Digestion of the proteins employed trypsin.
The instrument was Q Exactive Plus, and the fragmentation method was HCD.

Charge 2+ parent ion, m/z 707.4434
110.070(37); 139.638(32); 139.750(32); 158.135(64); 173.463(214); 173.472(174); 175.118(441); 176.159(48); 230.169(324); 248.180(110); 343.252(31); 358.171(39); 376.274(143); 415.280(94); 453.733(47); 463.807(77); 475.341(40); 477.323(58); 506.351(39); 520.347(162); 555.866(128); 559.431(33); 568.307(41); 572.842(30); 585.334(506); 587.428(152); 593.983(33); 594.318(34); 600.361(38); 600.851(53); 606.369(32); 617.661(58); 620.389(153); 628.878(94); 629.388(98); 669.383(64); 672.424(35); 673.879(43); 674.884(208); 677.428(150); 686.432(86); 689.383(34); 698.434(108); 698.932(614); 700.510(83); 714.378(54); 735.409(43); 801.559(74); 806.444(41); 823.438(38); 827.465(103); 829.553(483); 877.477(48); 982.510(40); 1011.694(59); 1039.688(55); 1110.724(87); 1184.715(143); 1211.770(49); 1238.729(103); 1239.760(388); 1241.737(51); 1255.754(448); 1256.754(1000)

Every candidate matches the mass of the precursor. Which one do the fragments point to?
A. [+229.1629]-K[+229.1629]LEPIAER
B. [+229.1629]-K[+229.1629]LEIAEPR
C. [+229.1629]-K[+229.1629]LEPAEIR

A ([+229.1629]-K[+229.1629]LEPIAER).

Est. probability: 99%
Annotated peaks:
175.12: y1
585.33: y5
714.38: y6
827.47: y7
587.43: b1
700.51: b2
829.55: b3
463.81: b4++
1039.69: b5
520.35: b5++
1110.72: b6
555.87: b6++
1239.76: b7
620.39: b7++
358.17: y3-NH3
568.31: y5-NH3
559.43: a1
801.56: a3
1011.69: a5
1211.77: a7
698.43: parent-H2O++
698.93: parent-NH3++
230.17: whole tag